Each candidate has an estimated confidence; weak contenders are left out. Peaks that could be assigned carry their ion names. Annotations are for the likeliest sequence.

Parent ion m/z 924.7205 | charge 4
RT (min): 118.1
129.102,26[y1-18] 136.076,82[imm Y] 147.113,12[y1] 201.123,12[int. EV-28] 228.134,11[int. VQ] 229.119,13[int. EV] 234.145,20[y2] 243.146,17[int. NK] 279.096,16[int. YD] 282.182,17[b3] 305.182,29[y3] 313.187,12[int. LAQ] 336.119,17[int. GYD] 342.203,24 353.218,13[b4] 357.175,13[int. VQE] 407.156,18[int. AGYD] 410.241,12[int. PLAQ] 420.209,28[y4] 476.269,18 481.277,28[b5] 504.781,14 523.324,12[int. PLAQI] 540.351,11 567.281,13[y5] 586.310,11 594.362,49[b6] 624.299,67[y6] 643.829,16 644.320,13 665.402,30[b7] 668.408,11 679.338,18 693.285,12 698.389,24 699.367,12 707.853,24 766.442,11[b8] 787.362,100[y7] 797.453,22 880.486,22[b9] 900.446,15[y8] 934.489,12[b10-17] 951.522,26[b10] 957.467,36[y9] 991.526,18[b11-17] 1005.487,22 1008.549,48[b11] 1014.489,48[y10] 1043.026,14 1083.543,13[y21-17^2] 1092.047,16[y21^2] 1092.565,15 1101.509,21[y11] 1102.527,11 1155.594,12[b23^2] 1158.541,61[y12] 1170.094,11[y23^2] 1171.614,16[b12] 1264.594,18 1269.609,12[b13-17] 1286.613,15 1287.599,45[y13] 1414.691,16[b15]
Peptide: APLAQIATNAGYDAGVVVNKVQEVEGSGGIYGFDASK [more likely than not]; or PALAQIATNAGYDAGVVVNKVQEVEGSGGIYGFDASK [less likely]
Measured neutral mass: 3694.853 Da

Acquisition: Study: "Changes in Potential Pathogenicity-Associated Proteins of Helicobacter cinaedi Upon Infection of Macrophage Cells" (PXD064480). Source species: Helicobacter cinaedi CCUG 18818 = ATCC BAA-847. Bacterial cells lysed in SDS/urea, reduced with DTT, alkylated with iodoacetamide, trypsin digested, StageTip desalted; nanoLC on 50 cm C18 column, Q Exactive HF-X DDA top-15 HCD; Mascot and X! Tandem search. Recorded for this sample: strain: ATCC BAA-847. Proteins were subjected to digestion with trypsin.